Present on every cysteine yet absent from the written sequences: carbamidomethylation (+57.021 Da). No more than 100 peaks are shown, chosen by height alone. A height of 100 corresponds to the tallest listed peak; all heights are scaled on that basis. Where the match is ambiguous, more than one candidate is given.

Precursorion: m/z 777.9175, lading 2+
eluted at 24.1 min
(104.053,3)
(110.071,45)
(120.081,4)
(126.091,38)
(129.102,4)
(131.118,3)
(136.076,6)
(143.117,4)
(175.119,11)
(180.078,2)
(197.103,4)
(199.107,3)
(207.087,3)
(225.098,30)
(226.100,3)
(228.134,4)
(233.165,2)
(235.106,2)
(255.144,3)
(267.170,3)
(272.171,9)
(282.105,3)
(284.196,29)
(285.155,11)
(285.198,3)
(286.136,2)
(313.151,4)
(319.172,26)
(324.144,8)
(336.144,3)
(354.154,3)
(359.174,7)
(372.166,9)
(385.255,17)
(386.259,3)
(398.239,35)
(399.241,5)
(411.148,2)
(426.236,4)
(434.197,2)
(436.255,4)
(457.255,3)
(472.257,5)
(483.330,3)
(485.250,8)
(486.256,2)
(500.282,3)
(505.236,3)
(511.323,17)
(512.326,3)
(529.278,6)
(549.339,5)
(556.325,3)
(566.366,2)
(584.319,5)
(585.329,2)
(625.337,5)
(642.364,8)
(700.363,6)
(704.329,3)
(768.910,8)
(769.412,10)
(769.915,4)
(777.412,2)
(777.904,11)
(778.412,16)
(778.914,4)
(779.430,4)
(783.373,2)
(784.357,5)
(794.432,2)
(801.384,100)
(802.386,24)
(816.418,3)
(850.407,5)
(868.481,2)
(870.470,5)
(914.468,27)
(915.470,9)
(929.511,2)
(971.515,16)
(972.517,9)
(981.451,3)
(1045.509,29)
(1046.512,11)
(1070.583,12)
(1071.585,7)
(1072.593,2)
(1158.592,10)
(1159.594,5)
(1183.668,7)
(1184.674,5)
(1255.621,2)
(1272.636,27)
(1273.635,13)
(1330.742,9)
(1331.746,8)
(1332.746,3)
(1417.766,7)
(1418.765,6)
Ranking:
1. HSFLVTK(ac)AEDIPR (confidence 99%)
Modified residues: acetylation on K7
Bonds covered: 11 of 12
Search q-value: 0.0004
Protein's organism: Streptomyces coelicolor
Order not shown by the fragments: A8-E9
Fragment annotation: [(110.071, "immonium H"), (120.081, "immonium F"), (126.091, "immonium K(ac)-NH3"), (143.117, "immonium K(ac)"), (175.119, "y1"), (197.103, "a2"), (207.087, "b2-H2O"), (225.098, "b2"), (226.100, "b2 iso1"), (255.144, "y2-NH3"), (272.171, "y2"), (354.154, "b3-H2O"), (372.166, "b3"), (385.255, "y3"), (386.259, "y3 iso1"), (457.255, "a4"), (485.250, "b4"), (486.256, "b4 iso1"), (500.282, "y4"), (556.325, "a5"), (584.319, "b5"), (700.363, "y6"), (768.910, "precursor-H2O^2"), (769.412, "precursor-H2O^2 iso1"), (769.915, "precursor-H2O^2 iso2"), (870.470, "y7"), (971.515, "y8"), (972.517, "y8 iso1"), (1070.583, "y9"), (1071.585, "y9 iso1"), (1072.593, "y9 iso2"), (1183.668, "y10"), (1184.674, "y10 iso1"), (1330.742, "y11"), (1331.746, "y11 iso1"), (1332.746, "y11 iso2"), (1417.766, "y12"), (1418.765, "y12 iso1")]

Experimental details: Organism(s): Streptomyces coelicolor. The study maps lysine acetylation and succinylation in Streptomyces coelicolor and tests how deleting the sirtuin-type deacylases CobB1 and CobB2 changes them. Wild type was profiled for the acetylome, and wild type, ∆SccobB1 and ∆SccobB2 were quantified in three biological replicates after antibody enrichment of acetylated or succinylated peptides. For digestion, trypsin was used. MS2 spectra: HCD, acquired on Q Exactive HF-X.